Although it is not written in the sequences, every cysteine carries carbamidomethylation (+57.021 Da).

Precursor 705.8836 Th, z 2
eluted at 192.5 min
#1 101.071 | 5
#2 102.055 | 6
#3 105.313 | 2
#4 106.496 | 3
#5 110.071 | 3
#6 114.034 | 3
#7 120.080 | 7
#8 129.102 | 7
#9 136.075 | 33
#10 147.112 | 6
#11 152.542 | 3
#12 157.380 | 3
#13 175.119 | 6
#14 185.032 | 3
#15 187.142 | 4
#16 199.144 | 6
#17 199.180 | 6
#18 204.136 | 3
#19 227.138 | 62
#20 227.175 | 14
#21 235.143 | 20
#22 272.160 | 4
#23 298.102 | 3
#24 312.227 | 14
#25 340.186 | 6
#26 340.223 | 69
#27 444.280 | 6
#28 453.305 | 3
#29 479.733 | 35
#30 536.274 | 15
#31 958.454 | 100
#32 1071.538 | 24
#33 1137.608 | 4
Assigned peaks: imm E at 102.055 | y1 at 175.119 | a2 at 199.144 | II-CO internal at 199.180 | b2 at 227.138 | II internal at 227.175 | a3 at 312.227 | b3 at 340.223 | b4 at 453.305 | y8 2+ at 479.733 | y9 2+ at 536.274 | y8 at 958.454 | y9 at 1071.538
Possible sequences:
- [Acetyl]-AIILPNEDEAKR, 90%
Modifications: acetylation on the N-terminus
Elemental formula: C61H103N17O21
Monoisotopic mass: 1409.7514 Da
Precursor mass error: +0.9 ppm
Intensity explained: 74%
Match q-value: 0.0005
Protein match: Importin N-terminal domain-containing protein (TRIADDRAFT_51014, B3SAB4)
Neutral mass: 1409.753 Da
Order not shown by the fragments: A1-I2, P5-K11

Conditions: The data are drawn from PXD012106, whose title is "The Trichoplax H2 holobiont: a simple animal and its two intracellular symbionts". The sample was prepared from Trichoplax sp. H2. Recorded for this sample: material: whole animals. Digestion: trypsin. Acquired on Q Exactive with HCD.